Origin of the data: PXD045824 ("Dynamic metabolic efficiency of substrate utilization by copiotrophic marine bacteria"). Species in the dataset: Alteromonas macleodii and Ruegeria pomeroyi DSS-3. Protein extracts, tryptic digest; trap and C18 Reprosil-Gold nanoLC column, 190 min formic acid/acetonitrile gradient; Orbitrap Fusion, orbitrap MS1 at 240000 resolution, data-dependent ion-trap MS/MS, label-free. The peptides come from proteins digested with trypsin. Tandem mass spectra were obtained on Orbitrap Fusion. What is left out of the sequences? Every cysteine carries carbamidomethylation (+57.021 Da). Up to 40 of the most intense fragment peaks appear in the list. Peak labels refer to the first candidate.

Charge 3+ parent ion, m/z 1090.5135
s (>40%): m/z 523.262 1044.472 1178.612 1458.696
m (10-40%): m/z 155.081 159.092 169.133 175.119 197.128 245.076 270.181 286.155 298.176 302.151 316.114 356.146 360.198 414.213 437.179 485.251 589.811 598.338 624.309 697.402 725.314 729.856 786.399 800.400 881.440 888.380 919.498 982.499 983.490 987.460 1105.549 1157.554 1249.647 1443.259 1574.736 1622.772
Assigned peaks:
175.119,y1
523.262,y5
725.314,y7
888.380,y8
987.460,y9
1044.472,y10
1157.554,y11
1458.696,y14
729.856,y14 2+
286.155,b2
414.213,b3
485.251,b4
598.338,b5
697.402,b6
302.151,y3-NH3
155.081,int(PG)
245.076,int(DE)
270.181,int(LGV)
316.114,int(ADE)
159.092,imm. W
Match: VWQALVDGDAAADEAALDPGFLGVYSDGFSGR, probability 90%
Mods: none | Chemical formula: C146H213N37O49 | Calculated mass: 3268.5313 Da | Precursor mass error: -3.9 ppm | Cleavages seen: 13 of 31 | Protein: DUF4440 domain-containing protein (SPO1334, Q5LTS8) | Protein positions: 15-46 | Measured neutral mass: 3268.519 Da | Residues whose order the peaks leave open: V1-W2, D7-D18, P19-F21, S26-D27, G28-G31
Apparently also in the isolation window: IGLPEEFPLSFTMSVEDEAPVTGTVTYANR [z=3] - y3 360.198, y5 624.309, b7 786.399, y9 982.499, y11 1178.612, y12 1249.647, y15 1622.772